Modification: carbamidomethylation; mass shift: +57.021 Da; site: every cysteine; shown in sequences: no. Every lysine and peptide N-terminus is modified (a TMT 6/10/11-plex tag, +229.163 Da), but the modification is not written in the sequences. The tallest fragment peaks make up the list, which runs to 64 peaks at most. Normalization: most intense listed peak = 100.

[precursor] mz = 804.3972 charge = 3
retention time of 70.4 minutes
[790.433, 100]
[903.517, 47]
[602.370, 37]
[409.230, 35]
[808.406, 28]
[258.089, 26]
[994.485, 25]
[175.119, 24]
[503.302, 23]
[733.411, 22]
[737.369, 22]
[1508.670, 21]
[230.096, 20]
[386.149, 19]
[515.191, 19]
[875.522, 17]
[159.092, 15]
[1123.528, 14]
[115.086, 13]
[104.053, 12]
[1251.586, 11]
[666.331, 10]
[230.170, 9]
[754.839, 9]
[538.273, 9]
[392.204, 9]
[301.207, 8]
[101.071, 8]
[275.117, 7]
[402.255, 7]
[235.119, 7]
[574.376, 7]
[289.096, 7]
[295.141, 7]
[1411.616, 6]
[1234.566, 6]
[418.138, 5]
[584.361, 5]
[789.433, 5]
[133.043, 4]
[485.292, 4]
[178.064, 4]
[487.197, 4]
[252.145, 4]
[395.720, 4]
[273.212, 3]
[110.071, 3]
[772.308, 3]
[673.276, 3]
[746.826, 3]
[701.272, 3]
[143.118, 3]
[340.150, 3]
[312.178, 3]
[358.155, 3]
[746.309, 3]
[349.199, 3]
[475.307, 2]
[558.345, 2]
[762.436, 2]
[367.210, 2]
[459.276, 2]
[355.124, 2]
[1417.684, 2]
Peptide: ATTVMGIPCQEWAAQEPHR 99%
Formula: C101[13C]4H164N29[15N]O31S2
Mass error: -1.1 ppm
Precursor neutral mass: 2410.170 Da
Labelled peaks:
175.119 y1
312.178 y2
409.230 y3
538.273 y4
666.331 y5
737.369 y6
808.406 y7
994.485 y8
1123.528 y9
1251.586 y10
1411.616 y11
1508.670 y12
754.839 y12++
301.207 b1
402.255 b2
503.302 b3
602.370 b4
733.411 b5
790.433 b6
903.517 b7
392.204 y3-NH3
1234.566 y10-NH3
485.292 b3-H2O
584.361 b4-H2O
273.212 a1
475.307 a3
574.376 a4
762.436 a6
875.522 a7
230.096 int PC-CO
235.119 int PH
258.089 int PC
289.096 int CQ
386.149 int PCQ
418.138 int CQE
515.191 int PCQE
701.272 int PCQEW
772.308 int PCQEWA
101.071 Q immonium
104.053 M immonium
110.071 H immonium
133.043 C(cam) immonium
159.092 W immonium
230.170 whole tag

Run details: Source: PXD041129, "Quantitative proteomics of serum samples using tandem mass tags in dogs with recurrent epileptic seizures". The sample under study is from Canis lupus. Conditions of this sample: material: serum. Protein digestion was performed with trypsin. Source instrument: Q Exactive.